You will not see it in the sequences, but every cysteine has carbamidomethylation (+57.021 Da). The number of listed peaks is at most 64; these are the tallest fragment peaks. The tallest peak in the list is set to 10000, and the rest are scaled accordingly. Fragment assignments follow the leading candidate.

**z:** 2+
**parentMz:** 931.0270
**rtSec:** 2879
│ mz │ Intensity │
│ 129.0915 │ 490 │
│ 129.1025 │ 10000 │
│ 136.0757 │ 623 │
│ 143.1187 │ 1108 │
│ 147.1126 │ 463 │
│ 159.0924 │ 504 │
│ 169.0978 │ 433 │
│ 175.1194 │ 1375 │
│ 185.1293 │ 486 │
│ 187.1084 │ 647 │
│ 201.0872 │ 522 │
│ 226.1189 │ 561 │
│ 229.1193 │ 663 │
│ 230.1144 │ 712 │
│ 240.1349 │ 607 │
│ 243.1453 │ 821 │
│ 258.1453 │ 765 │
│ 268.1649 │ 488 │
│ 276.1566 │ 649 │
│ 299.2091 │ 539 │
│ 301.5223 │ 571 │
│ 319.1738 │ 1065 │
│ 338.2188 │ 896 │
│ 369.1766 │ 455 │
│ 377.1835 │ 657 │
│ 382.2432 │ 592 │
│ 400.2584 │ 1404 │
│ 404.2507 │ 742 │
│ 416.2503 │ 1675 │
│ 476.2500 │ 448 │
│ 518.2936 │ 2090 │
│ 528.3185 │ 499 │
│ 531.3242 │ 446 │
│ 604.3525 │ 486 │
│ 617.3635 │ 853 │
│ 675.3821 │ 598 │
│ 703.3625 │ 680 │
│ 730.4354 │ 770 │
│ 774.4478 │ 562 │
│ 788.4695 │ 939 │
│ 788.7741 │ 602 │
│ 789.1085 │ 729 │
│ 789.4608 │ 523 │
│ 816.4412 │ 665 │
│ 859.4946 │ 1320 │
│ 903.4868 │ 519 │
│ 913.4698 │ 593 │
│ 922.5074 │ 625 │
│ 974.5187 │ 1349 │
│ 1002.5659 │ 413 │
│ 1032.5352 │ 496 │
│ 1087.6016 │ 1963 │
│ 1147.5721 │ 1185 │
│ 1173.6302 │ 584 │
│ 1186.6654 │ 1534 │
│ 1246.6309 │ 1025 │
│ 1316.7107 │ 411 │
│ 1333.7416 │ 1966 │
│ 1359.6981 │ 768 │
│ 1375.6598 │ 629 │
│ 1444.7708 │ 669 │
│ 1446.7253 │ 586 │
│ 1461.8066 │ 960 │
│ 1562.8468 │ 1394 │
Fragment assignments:
y1	147.1126
y2	276.1566
y3	404.2507
y4	518.2936
y5	617.3635
y7	859.4946
y8	974.5187
y9	1087.6016
y10	1186.6654
y11	1333.7416
y12	1461.8066
y13	1562.8468
b3	299.2091
b4	400.2584
b5	528.3185
b6	675.3821
b7	774.4478
b9	1002.5659
y1-H2O	129.1025
y2-H2O	258.1453
y11-NH3	1316.7107
y12-NH3	1444.7708
b4-H2O	382.2432
a2	143.1187
precursor-NH3++	922.5074
LD internal	229.1193
TQ internal	230.1144
NK internal	243.1453
TQF internal	377.1835
TQFV internal	476.2500
Putative peptide: GIKTQFVLDELVNKEK
Est. probability: 99%
PTMs: none; Formula: C84H141N21O26; Monoisotopic mass: 1860.0357 Da; Precursor error: +2.0 ppm; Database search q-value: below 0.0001; Organism: Streptomyces peucetius; Measured neutral mass: 1860.039 Da; Residues the ladder does not order: G1-K3, E10-L11

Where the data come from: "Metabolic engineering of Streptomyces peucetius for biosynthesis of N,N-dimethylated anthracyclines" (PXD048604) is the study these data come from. The sample derives from Streptomyces peucetius subsp. caesius. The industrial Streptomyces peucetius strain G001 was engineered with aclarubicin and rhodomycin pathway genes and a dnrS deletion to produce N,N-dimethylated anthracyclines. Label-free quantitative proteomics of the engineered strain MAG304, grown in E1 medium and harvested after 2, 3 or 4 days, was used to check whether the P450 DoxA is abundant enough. Digestion: trypsin. Data were collected with HCD fragmentation on Q Exactive HF.